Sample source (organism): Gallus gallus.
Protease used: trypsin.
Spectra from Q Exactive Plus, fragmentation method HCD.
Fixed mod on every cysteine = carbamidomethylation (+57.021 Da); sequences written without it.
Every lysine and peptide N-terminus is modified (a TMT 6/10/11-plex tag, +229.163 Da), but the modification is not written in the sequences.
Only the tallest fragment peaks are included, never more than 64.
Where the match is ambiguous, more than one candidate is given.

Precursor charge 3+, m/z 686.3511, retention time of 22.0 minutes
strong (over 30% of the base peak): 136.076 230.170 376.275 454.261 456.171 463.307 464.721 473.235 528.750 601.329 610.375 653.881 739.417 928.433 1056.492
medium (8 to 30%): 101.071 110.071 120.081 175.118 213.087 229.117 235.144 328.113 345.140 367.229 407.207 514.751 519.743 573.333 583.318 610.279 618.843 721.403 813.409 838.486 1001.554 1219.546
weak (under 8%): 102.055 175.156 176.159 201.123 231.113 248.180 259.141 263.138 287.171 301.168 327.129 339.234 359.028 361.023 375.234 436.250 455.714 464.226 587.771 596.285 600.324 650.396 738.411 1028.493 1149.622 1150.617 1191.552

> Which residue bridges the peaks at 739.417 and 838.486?
Peak-to-peak difference 99.069; matches valine (V), residue mass 99.068.

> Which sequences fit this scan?
HSFPDDQYVEFSK
Confidence in the match: 0.99
Other candidates: -

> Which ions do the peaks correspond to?
101.071 Imm-Q
102.055 Imm-E
110.071 Imm-H
120.081 Imm-F
136.076 Imm-Y
201.123 int VE-CO
213.087 int PD
229.117 int VE
230.170 cleaved tag
235.144 int YV-CO
263.138 int YV
301.168 b3 2+
328.113 int PDD
339.234 a1
367.229 b1
376.275 y1
407.207 b5 2+
436.250 b2-H2O
454.261 b2
455.714 b6-H2O 2+
456.171 int PDDQ
463.307 y2
464.721 b6 2+
519.743 b7-H2O 2+
528.750 b7 2+
573.333 a3
583.318 b3-H2O
601.329 b3
610.279 b8 2+
610.375 y3
721.403 y4-H2O
739.417 y4
813.409 b5
838.486 y5
928.433 b6
1001.554 y6
1028.493 a7
1056.492 b7
1219.546 b8